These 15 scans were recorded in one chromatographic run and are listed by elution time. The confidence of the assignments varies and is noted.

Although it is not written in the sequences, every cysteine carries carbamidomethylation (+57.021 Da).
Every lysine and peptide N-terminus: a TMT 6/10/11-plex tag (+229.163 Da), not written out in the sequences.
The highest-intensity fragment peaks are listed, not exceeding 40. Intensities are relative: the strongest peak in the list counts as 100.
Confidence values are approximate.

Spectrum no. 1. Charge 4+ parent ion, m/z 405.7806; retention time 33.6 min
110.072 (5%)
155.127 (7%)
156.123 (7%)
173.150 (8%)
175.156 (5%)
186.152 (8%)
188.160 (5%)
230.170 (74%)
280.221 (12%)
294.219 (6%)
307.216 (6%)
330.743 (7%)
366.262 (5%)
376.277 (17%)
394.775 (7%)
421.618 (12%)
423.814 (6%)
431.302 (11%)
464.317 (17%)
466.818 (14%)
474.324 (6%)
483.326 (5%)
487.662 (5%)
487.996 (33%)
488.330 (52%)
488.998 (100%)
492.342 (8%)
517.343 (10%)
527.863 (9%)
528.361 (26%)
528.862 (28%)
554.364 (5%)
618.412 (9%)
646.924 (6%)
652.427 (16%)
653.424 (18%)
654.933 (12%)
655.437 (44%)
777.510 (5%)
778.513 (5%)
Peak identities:
mz,ion
230.17,intact tag
294.22,b1^2
376.28,y1
431.30,y4^2
466.82,y5^2
517.34,y6^2
Likeliest peptide: KTAGAKK
Probability: 90%
Observed mass: 1619.093 Da

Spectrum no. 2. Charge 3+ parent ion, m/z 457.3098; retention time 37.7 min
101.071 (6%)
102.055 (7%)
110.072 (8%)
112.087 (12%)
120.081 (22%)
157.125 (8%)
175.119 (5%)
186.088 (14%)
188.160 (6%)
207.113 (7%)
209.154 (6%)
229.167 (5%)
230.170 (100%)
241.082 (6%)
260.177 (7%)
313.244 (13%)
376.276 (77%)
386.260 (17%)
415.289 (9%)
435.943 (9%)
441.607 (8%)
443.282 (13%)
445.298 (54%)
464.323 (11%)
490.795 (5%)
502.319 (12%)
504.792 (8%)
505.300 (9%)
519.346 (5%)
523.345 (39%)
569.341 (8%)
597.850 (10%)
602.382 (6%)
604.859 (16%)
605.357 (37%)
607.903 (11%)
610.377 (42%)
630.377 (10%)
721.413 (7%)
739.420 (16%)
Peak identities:
mz,ion
230.17,intact tag
376.28,y1
415.29,a3
443.28,b3
464.32,y4^2
Likeliest peptide: AAAPPKK
Probability: 80%
Observed mass: 1368.908 Da

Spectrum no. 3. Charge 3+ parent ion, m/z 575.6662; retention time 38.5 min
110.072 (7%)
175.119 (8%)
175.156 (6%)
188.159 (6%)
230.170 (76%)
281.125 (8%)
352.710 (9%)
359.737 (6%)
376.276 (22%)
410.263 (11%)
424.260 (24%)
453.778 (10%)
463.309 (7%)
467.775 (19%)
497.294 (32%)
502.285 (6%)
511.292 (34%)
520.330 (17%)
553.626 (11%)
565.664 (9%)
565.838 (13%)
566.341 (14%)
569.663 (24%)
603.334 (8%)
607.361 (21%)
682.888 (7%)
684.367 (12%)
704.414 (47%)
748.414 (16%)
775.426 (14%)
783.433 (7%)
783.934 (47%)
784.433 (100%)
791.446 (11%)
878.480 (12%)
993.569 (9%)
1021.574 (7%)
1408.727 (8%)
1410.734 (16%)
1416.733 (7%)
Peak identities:
mz,ion
230.17,intact tag
352.71,y5^2
359.74,b2^2
376.28,y1
424.26,b3^2
463.31,y2
467.78,b4^2
502.29,b5-H2O^2
511.29,b5^2
520.33,y3
569.66,prec-H2O^3
603.33,b7^2
607.36,y4
682.89,y9^2
704.41,y5
791.45,y6
878.48,y7
1021.57,b5
Likeliest peptide: MKESSPSGSK
Probability: 99%
Observed mass: 1723.977 Da

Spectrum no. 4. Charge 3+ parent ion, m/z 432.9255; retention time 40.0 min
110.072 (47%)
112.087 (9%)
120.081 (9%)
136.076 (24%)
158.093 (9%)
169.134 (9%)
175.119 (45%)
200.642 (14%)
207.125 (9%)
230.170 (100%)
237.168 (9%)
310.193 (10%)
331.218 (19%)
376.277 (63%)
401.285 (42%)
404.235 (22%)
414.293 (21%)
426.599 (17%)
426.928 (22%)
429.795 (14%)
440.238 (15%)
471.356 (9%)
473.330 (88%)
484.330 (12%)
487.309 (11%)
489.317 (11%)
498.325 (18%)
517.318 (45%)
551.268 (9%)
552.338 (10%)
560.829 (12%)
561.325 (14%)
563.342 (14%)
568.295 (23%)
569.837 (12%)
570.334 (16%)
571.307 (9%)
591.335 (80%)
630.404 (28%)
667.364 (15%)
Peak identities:
mz,ion
110.07,H immonium
112.09,R-NH3 immonium
158.09,y1-NH3
175.12,y1
230.17,intact tag
404.24,b2
440.24,y3
517.32,b3
551.27,y4-NH3
568.30,y4
630.40,b4
667.36,y5
Likeliest peptide: SSILVQHQR
Probability: 99%
Observed mass: 1295.755 Da

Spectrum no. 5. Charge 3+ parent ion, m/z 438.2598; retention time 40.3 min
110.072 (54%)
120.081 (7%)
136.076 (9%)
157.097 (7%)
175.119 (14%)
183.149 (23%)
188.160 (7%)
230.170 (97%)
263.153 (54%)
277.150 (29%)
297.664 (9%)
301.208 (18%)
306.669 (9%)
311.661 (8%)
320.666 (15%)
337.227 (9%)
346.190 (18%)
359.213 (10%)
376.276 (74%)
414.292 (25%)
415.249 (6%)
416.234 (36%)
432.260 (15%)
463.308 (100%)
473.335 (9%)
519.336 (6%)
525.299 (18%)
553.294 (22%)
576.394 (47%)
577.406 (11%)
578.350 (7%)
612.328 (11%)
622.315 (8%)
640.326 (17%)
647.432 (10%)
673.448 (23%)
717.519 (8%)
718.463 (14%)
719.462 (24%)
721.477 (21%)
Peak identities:
mz,ion
110.07,H immonium
230.17,intact tag
277.15,b3^2
311.66,b4-H2O^2
320.67,b4^2
337.23,y4^2
359.21,b1
376.28,y1
416.23,b2
432.26,prec-H2O^3
463.31,y2
525.30,a3
553.29,b3
576.39,y3
612.33,a4
622.32,b4-H2O
640.33,b4
673.45,y4
Likeliest peptide: EGHSPLSK
Probability: 99%
Observed mass: 1311.758 Da

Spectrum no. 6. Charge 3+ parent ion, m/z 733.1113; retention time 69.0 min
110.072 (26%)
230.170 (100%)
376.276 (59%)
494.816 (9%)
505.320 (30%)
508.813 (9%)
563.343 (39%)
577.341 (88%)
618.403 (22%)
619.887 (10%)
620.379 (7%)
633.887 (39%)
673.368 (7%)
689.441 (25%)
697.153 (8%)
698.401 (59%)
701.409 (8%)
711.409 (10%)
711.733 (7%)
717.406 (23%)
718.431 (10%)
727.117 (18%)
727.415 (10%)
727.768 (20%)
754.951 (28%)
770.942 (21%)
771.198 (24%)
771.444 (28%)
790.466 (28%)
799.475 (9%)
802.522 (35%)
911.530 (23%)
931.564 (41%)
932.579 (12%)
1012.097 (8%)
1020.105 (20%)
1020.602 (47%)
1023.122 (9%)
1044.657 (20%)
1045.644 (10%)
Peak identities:
mz,ion
110.07,H immonium
230.17,intact tag
376.28,y1
505.32,y2
508.81,b5^2
577.34,b6^2
618.40,y3
633.89,b7^2
689.44,y4
698.40,b8^2
727.12,prec-H2O^3
754.95,b9^2
790.47,b10^2
802.52,y5
911.53,b12^2
931.56,y6
1044.66,y7
Likeliest peptide: ATEKQHIELALEK
Probability: 99%
Observed mass: 2196.312 Da

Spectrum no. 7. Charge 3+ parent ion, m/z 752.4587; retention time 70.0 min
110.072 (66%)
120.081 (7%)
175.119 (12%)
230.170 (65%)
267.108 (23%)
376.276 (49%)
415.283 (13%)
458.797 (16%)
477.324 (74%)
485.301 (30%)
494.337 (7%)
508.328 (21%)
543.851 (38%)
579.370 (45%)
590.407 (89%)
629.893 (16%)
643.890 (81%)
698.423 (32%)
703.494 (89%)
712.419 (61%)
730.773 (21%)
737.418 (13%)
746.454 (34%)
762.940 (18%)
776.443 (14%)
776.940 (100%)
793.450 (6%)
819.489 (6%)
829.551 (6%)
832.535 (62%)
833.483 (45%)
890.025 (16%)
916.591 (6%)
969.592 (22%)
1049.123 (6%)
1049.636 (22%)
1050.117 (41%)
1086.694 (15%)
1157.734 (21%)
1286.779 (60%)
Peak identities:
mz,ion
110.07,H immonium
230.17,intact tag
267.11,internal EH
376.28,y1
415.28,b3^2
458.80,b4^2
477.32,y2
485.30,y6^2
508.33,b5^2
543.85,b6^2
579.37,b7^2
590.41,y3
643.89,b8^2
703.49,y4
712.42,b9^2
746.45,prec-H2O^3
776.94,b10^2
829.55,b3
832.54,y5
833.48,b11^2
890.03,b12^2
916.59,b4
969.59,y6
1086.69,b6
1157.73,b7
1286.78,b8
Likeliest peptide: KLESVAAEHEILTK
Probability: 99%
Observed mass: 2254.354 Da

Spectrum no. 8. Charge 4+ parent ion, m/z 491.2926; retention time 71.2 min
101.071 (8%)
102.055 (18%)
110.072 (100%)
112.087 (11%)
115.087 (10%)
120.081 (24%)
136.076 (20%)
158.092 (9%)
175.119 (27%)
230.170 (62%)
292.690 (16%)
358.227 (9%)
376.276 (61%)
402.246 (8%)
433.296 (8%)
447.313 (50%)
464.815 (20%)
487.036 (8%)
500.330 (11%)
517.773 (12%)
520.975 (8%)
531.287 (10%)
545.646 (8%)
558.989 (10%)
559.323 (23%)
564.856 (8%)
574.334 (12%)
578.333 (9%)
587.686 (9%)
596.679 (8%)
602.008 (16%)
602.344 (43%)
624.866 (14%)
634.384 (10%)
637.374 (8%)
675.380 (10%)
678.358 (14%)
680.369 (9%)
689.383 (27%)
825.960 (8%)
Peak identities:
mz,ion
102.06,E immonium
112.09,R-NH3 immonium
120.08,F immonium
158.09,y1-NH3
175.12,y1
230.17,intact tag
402.25,y3
464.82,b4^2
487.04,prec-NH3^4
500.33,b5^2
517.77,y8^2
520.98,b9^3
531.29,y4
558.99,b10^3
564.86,b6^2
596.68,b11^3
678.36,y5
Likeliest peptide: VKLEAERFENLR
Probability: 99%
Observed mass: 1961.141 Da

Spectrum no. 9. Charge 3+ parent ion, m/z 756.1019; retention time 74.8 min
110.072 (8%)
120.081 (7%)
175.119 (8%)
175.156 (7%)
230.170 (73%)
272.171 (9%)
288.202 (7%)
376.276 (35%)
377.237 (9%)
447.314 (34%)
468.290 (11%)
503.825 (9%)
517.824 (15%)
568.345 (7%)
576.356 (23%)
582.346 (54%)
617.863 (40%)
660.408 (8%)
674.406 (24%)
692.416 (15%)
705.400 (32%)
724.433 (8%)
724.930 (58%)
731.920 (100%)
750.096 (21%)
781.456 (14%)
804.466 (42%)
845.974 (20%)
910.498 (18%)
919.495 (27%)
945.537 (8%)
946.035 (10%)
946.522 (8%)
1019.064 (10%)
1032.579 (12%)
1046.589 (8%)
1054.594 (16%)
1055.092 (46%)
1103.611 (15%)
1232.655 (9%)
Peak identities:
mz,ion
120.08,F immonium
230.17,intact tag
376.28,y1
377.24,b1
447.31,y2
468.29,b4^2
517.82,b5^2
576.36,y3
582.35,b6^2
617.86,b7^2
674.41,b8^2
705.40,y4
731.92,b9^2
750.10,prec-H2O^3
781.46,b10^2
804.47,y5
845.97,b11^2
910.50,b12^2
919.50,y6
945.54,y13^2
946.04,y13^2 isotope
1032.58,y7
1103.61,y8
1232.66,y9
Likeliest peptide: FSNKVEAIDVEEAK
Probability: 99%
Observed mass: 2265.284 Da

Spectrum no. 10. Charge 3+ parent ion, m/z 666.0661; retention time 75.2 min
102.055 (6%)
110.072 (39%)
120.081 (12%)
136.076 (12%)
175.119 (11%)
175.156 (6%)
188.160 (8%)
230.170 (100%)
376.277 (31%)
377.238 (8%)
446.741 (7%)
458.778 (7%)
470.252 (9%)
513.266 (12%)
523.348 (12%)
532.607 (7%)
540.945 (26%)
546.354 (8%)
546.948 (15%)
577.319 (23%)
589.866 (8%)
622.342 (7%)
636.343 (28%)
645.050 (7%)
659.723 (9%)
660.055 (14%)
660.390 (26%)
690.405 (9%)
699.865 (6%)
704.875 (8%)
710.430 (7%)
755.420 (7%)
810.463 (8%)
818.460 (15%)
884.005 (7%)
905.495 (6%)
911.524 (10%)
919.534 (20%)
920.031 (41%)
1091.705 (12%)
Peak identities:
mz,ion
102.06,E immonium
120.08,F immonium
230.17,intact tag
376.28,y1
377.24,b1
523.35,y2
546.35,y5^2
577.32,b3
589.87,y6^2
660.06,prec-H2O^3
660.39,prec-NH3^3
690.41,b4
710.43,y8^2
818.46,b5
905.50,b6
1091.71,y5
Likeliest peptide: FAELQSPNKFK
Probability: 99%
Observed mass: 1995.176 Da

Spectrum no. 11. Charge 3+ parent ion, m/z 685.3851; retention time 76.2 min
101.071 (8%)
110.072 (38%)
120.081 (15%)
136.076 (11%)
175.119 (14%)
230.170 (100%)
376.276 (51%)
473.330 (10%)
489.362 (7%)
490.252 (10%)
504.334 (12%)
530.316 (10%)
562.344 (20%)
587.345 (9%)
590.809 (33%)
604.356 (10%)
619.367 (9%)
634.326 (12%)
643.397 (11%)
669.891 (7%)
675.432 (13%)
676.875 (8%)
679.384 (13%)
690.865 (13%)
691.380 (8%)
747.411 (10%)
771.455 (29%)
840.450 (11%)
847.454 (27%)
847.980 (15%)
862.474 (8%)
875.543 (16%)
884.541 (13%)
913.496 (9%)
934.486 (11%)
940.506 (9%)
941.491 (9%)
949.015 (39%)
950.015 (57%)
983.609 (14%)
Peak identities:
mz,ion
101.07,Q immonium
110.07,H immonium
230.17,intact tag
376.28,y1
504.33,y2
530.32,b3
604.36,b9^2
619.37,y3
643.40,b4
679.38,prec-H2O^3
771.46,b5
847.45,y5
884.54,b6
934.49,y6
983.61,b7
Likeliest peptide: SNVLQIVHSPMDQK
Probability: 99%
Observed mass: 2053.133 Da

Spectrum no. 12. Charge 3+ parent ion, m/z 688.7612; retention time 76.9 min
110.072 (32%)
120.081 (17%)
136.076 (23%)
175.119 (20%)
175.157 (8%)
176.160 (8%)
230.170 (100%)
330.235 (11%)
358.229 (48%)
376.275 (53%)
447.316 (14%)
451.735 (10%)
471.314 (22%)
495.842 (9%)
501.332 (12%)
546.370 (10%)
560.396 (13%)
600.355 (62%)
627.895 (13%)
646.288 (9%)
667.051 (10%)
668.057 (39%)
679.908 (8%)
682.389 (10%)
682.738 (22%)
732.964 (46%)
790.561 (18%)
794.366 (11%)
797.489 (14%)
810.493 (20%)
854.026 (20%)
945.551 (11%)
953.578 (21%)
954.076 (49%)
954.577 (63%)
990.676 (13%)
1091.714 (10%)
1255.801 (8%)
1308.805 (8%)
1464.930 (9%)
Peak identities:
mz,ion
136.08,Y immonium
230.17,intact tag
330.24,a1
358.23,b1
376.28,y1
471.31,b2
495.84,y5^2
546.37,y6^2
600.36,b3
627.90,y7^2
732.96,y9^2
790.56,y3
797.49,y10^2
810.49,b5
854.03,y11^2
990.68,y5
1091.71,y6
1464.93,y9
Likeliest peptide: QLEPIYTSLGKK
Probability: 99%
Observed mass: 2063.262 Da

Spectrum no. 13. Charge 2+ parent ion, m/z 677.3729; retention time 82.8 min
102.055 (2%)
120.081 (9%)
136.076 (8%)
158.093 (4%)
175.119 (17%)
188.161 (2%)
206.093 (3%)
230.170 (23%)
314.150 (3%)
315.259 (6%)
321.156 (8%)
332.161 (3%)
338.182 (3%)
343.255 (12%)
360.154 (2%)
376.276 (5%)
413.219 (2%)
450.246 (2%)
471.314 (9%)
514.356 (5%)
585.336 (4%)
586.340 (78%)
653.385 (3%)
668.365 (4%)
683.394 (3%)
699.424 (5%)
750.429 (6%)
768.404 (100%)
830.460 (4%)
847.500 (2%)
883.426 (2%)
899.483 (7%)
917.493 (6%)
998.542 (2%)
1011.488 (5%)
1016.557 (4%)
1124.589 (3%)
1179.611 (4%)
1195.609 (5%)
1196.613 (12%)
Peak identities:
mz,ion
120.08,F immonium
136.08,Y immonium
158.09,y1-NH3
175.12,y1
230.17,intact tag
314.15,internal PFS-H2O
315.26,a1
321.16,y2-NH3
332.16,internal PFS
338.18,y2
343.26,b1
360.15,internal DPF
471.31,b2
586.34,b3
668.37,prec-H2O^2
683.39,b4
768.40,y6
830.46,b5
883.43,y7
899.48,b6-H2O
917.49,b6
998.54,b7-H2O
1011.49,y8
1016.56,b7
Likeliest peptide: LQDPFSVYR
Probability: 99%
Observed mass: 1352.731 Da

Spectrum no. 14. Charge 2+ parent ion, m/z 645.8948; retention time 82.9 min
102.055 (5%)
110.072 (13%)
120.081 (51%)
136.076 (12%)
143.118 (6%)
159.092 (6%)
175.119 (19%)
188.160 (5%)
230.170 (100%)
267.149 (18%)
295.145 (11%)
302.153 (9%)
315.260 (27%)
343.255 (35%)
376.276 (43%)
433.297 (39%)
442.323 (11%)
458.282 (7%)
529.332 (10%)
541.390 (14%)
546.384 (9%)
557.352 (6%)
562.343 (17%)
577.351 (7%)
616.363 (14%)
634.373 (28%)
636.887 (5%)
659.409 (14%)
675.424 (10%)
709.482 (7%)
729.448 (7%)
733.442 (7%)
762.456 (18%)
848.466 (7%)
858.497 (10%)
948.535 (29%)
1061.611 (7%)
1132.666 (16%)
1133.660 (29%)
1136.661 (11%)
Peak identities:
mz,ion
102.06,E immonium
159.09,W immonium
230.17,intact tag
315.26,a1
343.26,b1
376.28,y1
433.30,y2
529.33,b2
562.34,y3
616.36,b3
636.89,prec-H2O^2
675.42,y4
729.45,b4
762.46,y5
858.50,b5
948.54,y6
Likeliest peptide: IWSLEGK
Probability: 99%
Observed mass: 1289.775 Da

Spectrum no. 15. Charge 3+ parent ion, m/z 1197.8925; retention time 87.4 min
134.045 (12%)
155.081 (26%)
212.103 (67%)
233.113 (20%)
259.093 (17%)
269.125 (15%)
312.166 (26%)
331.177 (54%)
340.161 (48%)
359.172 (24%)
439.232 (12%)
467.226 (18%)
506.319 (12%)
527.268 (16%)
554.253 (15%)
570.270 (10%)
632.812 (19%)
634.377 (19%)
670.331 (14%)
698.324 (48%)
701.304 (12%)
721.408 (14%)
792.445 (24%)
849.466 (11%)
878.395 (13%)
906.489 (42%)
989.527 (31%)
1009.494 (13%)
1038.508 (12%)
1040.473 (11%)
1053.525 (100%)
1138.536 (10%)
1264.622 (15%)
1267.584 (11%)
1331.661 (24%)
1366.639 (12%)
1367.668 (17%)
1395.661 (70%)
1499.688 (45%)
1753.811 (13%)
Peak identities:
mz,ion
134.05,y1
155.08,internal PG
212.10,internal PGG
233.11,y2
259.09,internal EE
269.13,internal PGGG
340.16,internal PGGGA
359.17,internal PGGF
467.23,internal PPSGGA
506.32,b2
634.38,b3
721.41,b4
792.45,b5
849.47,b6
906.49,b7
989.53,b8-CH4SO
1053.53,b8
1264.62,b11
1331.66,b12-CH4SO
1367.67,a12
1395.66,b12
1499.69,y16
1753.81,b16
Likeliest peptide: LYQSAGGM[Oxidation]PGGMPGGFPGGGAPPSGGASSGPTIEEVD
Probability: 90%
Observed mass: 3590.656 Da

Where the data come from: Taxon: Mus musculus. The sample: material: bone marrow myeloid progenitor cells (Lineage- Sca1- Kit+); genotypes mixed: control (Elp3 floxed) and Elp3-deficient (Elp3 floxed vav-iCre), 3 each. Proteins were subjected to digestion with trypsin. The peptides were measured on Q Exactive.